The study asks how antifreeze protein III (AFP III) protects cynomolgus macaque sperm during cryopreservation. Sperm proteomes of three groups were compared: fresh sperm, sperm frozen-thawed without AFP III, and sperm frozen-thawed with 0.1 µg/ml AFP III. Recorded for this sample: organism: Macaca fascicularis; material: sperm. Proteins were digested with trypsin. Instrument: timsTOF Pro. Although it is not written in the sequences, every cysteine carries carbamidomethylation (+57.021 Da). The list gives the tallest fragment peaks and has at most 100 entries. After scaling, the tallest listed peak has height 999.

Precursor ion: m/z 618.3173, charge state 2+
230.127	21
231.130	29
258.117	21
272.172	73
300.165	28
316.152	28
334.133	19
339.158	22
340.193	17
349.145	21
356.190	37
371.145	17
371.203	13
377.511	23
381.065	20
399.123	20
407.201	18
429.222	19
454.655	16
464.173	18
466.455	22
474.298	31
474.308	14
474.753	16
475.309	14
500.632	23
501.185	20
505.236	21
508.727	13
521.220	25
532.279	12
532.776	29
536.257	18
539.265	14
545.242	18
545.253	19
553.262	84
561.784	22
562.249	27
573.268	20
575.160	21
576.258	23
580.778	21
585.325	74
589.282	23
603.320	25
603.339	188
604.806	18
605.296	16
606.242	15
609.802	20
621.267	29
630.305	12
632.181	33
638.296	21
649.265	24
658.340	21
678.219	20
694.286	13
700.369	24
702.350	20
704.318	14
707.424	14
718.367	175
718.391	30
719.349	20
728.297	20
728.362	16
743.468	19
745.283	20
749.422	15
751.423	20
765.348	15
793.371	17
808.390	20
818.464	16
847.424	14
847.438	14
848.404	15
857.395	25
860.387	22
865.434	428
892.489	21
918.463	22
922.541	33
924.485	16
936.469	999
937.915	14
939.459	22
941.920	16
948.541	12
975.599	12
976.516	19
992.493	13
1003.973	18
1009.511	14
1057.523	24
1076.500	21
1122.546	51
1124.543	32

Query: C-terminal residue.
Arginine (R)

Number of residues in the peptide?
Peptide length = 10 residues.

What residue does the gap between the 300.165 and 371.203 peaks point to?
Gap 71.038: alanine (A), residue mass 71.037.

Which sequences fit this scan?
1) IWAFDEVISR (prob. 0.99)

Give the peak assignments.
a(2) = 272.172 | b(2) = 300.165 | b(3) = 371.203 | y(4) = 474.298 | y(9)-NH3 2+ = 553.262 | y(9) 2+ = 561.784 | y(5)-H2O = 585.325 | y(5) = 603.339 | parent-NH3 2+ = 609.802 | y(6) = 718.367 | y(7)-H2O = 847.424 | y(7)-NH3 = 848.404 | y(7) = 865.434 | y(8)-H2O = 918.463 | y(8) = 936.469 | y(9) = 1122.546

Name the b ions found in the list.
b2 and b3.

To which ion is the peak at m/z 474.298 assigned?
The peak at m/z 474.298 is the ion y(4), which here means the last 4 residues (VISR), charge 1+.